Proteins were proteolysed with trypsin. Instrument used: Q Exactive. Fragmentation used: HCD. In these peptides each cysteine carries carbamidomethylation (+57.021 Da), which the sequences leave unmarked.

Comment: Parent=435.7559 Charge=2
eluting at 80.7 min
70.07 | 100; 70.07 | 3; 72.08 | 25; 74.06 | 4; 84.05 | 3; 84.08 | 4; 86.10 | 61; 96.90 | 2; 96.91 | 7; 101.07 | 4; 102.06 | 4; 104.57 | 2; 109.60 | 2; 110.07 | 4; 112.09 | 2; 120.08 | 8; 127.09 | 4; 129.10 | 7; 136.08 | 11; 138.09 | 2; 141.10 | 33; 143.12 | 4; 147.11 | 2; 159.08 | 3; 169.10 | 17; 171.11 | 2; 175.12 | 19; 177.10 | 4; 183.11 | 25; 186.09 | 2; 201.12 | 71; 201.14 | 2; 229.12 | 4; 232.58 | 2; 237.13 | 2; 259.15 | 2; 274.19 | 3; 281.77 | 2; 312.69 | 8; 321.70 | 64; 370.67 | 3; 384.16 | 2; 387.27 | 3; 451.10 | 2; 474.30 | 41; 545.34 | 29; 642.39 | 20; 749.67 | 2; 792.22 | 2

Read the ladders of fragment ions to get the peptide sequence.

The precursor has m/z 435.7559 and charge 2+, which gives a neutral mass of 869.497 Da.

y ladder as read from the C-terminus, with water plus a proton (19.018) as the base:
y1 175.12: +156.10 = R
y2 274.19: +99.07 = V
y3 387.27: +113.08 = L/I
y4 474.30: +87.03 = S
y5 545.34: +71.04 = A
y6 642.39: +97.05 = P
Going from the last y ion to the whole peptide (MH+): 228.11 = a gap, perhaps D + L/I, or E + V

Partial sequence: [gap 228.11]PASLVR. Mass does not tell L from I, so L stands for either.

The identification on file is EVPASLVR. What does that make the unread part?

Gap 228.11 -> EV (228.111)
Whole peptide: calculated 869.497 Da, measured 869.497.

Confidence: 99%
Fragment ions: 70.07 (Imm-P); 72.08 (Imm-V); 84.05 (Imm-E-H2O); 86.10 (Imm-L/I); 102.06 (a1); 112.09 (Imm-R-NH3); 141.10 (internal PA-CO); 159.08 (internal AS); 169.10 (internal PA); 175.12 (y1); 201.12 (a2); 229.12 (b2); 274.19 (y2); 312.69 (y6-H2O 2+); 321.70 (y6 2+); 387.27 (y3); 474.30 (y4); 545.34 (y5); 642.39 (y6)